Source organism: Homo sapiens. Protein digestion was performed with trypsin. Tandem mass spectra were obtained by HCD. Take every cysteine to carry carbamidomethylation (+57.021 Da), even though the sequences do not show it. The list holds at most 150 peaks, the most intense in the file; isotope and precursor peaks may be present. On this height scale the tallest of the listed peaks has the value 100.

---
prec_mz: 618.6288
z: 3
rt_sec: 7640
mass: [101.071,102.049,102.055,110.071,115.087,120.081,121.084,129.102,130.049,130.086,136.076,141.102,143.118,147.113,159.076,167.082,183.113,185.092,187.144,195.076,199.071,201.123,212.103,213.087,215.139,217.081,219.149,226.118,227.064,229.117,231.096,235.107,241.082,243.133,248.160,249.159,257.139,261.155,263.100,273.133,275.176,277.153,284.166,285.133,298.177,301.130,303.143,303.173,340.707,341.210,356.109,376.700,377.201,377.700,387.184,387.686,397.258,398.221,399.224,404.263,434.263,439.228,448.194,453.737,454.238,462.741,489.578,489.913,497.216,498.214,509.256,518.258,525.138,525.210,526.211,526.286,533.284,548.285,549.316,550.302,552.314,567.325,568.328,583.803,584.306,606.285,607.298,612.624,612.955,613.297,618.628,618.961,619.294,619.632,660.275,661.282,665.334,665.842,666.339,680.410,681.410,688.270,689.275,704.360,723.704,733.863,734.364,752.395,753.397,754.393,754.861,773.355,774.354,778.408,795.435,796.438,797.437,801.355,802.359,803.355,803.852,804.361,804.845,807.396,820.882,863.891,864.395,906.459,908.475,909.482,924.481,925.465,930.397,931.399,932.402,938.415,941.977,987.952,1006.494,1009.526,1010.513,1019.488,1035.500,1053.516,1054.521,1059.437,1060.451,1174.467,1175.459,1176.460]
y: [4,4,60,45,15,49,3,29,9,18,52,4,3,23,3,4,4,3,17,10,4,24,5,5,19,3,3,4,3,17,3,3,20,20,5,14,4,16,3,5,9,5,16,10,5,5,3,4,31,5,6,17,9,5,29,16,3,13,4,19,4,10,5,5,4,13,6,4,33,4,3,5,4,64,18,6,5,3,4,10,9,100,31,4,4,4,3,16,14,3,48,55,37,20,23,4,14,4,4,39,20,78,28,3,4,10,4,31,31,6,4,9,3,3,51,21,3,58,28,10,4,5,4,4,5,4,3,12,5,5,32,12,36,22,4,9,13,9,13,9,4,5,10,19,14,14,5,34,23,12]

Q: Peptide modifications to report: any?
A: Yes, modified as follows: cyclisation to pyroglutamate on the N-terminus.

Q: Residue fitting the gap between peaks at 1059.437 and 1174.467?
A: The gap comes to 115.030. The residue that fits is aspartate (D), residue mass 115.027.

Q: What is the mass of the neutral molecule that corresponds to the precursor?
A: 1852.865 Da = 3 × (m/z − 1.00728).

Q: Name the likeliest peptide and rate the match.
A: {"(pyro)-QEFHYIEEDLYRTK": "high"}

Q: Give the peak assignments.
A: 567.325 -> y4; 688.270 -> b5; 525.210 -> b4; 102.055 -> immonium E; 801.355 -> b6; 618.961 -> precursor+++ isotope; 136.076 -> immonium Y; 795.435 -> y6; 120.081 -> immonium F; 618.628 -> precursor+++; 110.071 -> immonium H; 680.410 -> y5; 619.294 -> precursor+++ 2nd isotope; 930.397 -> b7; 1174.467 -> b9; 497.216 -> a4; 924.481 -> y7; 568.328 -> y4 isotope; 340.707 -> y5++; 129.102 -> y1-H2O; 802.359 -> b6 isotope; 689.275 -> b5 isotope; 201.123 -> internal DL-CO; 147.113 -> y1; 660.275 -> a5; 931.399 -> b7 isotope; 796.438 -> y6 isotope; 681.410 -> y5 isotope; 241.082 -> b2; 619.632 -> precursor+++ 3rd isotope; 243.133 -> internal IE; 215.139 -> internal IE-CO; 1053.516 -> y8; 404.263 -> y3; 526.211 -> b4 isotope; 130.086 -> y1-NH3; 229.117 -> internal DL; 612.624 -> precursor-H2O+++; 284.166 -> y4++; 665.334 -> y10++; 612.955 -> precursor-H2O+++ isotope; 1054.521 -> y8 isotope; 249.159 -> internal YI-CO; 1059.437 -> b8; 462.741 -> y7++; 398.221 -> y6++; 906.459 -> y7-H2O; 803.355 -> b6 2nd isotope; 733.863 -> y11++; 1035.500 -> y8-H2O; 550.302 -> y4-NH3; 285.133 -> internal FH; 773.355 -> a6; 489.578 -> y11+++; 453.737 -> y7-H2O++; 248.160 -> y2; 301.130 -> internal HY; 341.210 -> y5++ isotope; 448.194 -> internal FHY; 277.153 -> internal YI; 213.087 -> a2; 518.258 -> y8-H2O++; 273.133 -> internal HY-CO; 804.361 -> b6 3rd isotope; 734.364 -> y11++ isotope; 549.316 -> y4-H2O; 807.396 -> y12++; 257.139 -> internal FH-CO; 932.402 -> b7 2nd isotope; 666.339 -> y10++ 2nd isotope; 489.913 -> y11+++ isotope; 661.282 -> a5 isotope; 101.071 -> immonium Q; 665.842 -> y10++ isotope; 454.238 -> y7-H2O++ isotope; 584.306 -> y9++ isotope; 583.803 -> y9++; 797.437 -> y6 2nd isotope; 778.408 -> y6-NH3; 774.354 -> a6 isotope; 548.285 -> internal DLYR; 121.084 -> immonium F isotope